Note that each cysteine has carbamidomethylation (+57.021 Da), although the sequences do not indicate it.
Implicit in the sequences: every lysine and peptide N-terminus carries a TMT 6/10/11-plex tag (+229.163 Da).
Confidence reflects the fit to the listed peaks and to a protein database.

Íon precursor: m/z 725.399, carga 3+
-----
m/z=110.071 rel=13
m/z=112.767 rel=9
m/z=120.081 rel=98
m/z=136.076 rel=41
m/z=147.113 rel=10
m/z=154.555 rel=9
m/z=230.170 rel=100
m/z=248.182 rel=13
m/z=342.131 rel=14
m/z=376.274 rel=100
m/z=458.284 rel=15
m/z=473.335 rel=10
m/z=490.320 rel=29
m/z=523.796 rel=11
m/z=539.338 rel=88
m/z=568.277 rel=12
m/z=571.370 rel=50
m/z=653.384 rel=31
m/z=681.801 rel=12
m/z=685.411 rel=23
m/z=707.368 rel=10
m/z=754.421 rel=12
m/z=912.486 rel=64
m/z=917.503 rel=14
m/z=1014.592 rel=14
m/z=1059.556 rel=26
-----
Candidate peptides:
* DLLPEDFVVYTYNK - confident, 99%
Elemental formula: C97[13C]8H158N18[15N]2O29
Calculated mass: 2173.1713 Da
Protein: Disintegrin and metalloproteinase domain-containing protein 9 (ADAM9, Q13443)
Species: Homo sapiens
Residues whose order the peaks leave open: D1-L2, P4-D6
Ions assigned: 120.08: imm F, 136.08: imm Y, 230.17: cleaved tag, 342.13: int(PED), 376.27: y1, 458.28: b2, 490.32: y2, 571.37: b3, 653.38: y3, 754.42: y4, 912.49: b6, 917.50: y5, 1059.56: b7

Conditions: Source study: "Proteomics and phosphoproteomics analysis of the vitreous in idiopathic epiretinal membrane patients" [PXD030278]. The sample was sourced from Homo sapiens. Sample details: material: vitreous humor. Digest: trypsin. Fragment spectra were generated by HCD and measured on Orbitrap Exploris 480.